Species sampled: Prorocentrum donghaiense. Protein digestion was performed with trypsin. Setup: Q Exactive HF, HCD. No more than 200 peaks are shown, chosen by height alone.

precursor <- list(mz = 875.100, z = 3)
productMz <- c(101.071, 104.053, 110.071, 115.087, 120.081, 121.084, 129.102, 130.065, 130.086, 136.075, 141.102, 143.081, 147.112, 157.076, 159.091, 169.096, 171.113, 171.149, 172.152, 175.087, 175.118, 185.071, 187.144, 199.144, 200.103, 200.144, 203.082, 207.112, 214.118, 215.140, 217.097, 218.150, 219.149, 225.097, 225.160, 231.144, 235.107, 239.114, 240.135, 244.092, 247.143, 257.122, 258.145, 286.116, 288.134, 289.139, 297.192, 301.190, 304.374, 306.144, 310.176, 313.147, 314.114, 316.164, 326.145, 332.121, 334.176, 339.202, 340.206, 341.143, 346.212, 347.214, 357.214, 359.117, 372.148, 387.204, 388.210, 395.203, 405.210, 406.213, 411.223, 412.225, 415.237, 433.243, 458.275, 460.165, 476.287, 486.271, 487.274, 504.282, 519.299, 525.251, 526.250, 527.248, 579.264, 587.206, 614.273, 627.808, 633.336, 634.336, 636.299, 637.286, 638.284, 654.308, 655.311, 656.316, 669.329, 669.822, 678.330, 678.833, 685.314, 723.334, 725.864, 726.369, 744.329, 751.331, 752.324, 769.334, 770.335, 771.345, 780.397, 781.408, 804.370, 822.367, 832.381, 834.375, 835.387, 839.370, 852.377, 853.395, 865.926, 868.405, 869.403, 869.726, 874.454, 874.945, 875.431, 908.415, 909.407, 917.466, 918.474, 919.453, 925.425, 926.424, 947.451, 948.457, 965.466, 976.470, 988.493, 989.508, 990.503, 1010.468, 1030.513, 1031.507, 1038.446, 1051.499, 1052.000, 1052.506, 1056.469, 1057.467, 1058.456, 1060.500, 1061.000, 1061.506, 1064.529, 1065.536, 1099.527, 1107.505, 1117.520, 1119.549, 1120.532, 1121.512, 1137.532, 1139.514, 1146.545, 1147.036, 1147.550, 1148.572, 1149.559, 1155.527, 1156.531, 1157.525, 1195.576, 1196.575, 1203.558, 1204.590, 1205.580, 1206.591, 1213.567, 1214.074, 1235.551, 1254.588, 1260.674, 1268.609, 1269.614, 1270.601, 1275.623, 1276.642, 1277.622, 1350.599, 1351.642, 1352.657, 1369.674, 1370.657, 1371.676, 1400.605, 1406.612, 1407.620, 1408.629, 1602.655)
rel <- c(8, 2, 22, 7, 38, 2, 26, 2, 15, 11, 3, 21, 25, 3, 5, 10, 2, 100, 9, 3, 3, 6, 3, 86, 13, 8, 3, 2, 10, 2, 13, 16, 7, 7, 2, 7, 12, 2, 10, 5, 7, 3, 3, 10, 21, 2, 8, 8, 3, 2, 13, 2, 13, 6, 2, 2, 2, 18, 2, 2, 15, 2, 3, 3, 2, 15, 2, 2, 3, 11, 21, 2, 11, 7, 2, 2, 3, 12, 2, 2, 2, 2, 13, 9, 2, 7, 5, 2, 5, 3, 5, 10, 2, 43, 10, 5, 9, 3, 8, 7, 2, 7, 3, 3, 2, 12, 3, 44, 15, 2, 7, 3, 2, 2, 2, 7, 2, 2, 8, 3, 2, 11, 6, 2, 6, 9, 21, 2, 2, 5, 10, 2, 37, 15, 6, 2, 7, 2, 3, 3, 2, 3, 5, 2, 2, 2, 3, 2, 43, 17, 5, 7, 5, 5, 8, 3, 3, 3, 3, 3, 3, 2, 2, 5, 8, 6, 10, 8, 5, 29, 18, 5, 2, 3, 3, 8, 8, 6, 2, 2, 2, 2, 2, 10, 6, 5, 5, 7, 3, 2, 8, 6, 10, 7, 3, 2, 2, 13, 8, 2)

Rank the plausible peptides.
VVFSAPAKDDSHTIVMGVN(deam)QDTYK
ID confidence: 99%

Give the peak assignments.
immonium Q = 101.071 | immonium M = 104.053 | immonium H = 110.071 | immonium F = 120.081 | immonium F 13C = 121.084 | y1-H2O+ = 129.102 | y1-NH3+ = 130.086 | immonium Y = 136.075 | int(AP-CO) = 141.102 | y1+ = 147.112 | int(AP) = 169.096 | a2+ = 171.149 | a2+ 13C = 172.152 | int(TI-CO) = 187.144 | b2+ = 199.144 | int(FS-CO) = 207.112 | int(TI) = 215.140 | int(FS-H2O) = 217.097 | int(VF-CO) = 219.149 | int(SH) = 225.097 | int(FS) = 235.107 | int(HT) = 239.114 | int(APA) = 240.135 | int(N(deam)Q) = 244.092 | int(VF) = 247.143 | int(FSA-H2O) = 288.134 | int(FSA-H2O) 13C = 289.139 | int(PAK) = 297.192 | int(FSA) = 306.144 | y2+ = 310.176 | int(VFS-H2O) = 316.164 | int(SHT) = 326.145 | int(VFS) = 334.176 | b3+ = 346.212 | b3+ 13C = 347.214 | int(N(deam)QD) = 359.117 | int(VMGV) = 387.204 | int(VMGV) 13C = 388.210 | int(VFSA) = 405.210 | y3+ = 411.223 | y3+ 13C = 412.225 | b4-H2O+ = 415.237 | b4+ = 433.243 | int(N(deam)QDT) = 460.165 | a5+ = 476.287 | b5-H2O+ = 486.271 | b5-H2O+ 13C = 487.274 | b5+ = 504.282 | y4+ = 526.250 | int(PAKDD) = 527.248 | int(PAKDDS) = 614.273 | b12++ = 627.808 | y5-H2O+ = 636.299 | y5-NH3+ = 637.286 | y5-NH3+ 13C = 638.284 | y5+ = 654.308 | y5+ 13C = 655.311 | y5+ 13C2 = 656.316 | b13-H2O++ = 669.329 | b13-NH3++ = 669.822 | b13++ = 678.330 | b13++ 13C = 678.833 | b14-H2O++ = 725.864 | b14-H2O++ 13C = 726.369 | y6-H2O+ = 751.331 | y6+ = 769.334 | y6+ 13C = 770.335 | y6+ 13C2 = 771.345 | y7+ = 868.405 | y7+ 13C = 869.403 | b18-NH3++ = 919.453 | y8+ = 925.425 | y8+ 13C = 926.424 | b10+ = 1030.513 | b10+ 13C = 1031.507 | y9-H2O+ = 1038.446 | y19-H2O++ = 1051.499 | y19-H2O++ 13C = 1052.000 | y19-H2O++ 13C2 = 1052.506 | y9+ = 1056.469 | y9+ 13C = 1057.467 | y19++ = 1060.500 | y19++ 13C = 1061.000 | y19++ 13C2 = 1061.506 | y10-H2O+ = 1137.532 | y10+ = 1155.527 | y10+ 13C = 1156.531 | y10+ 13C2 = 1157.525 | y11+ = 1268.609 | y11+ 13C = 1269.614 | y12-H2O+ = 1351.642 | y12+ = 1369.674

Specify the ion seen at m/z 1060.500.
m/z 1060.500 is identified as y19++, representing the last 19 residues (PAKDDSHTIVMGVNQDTYK), charge 2+.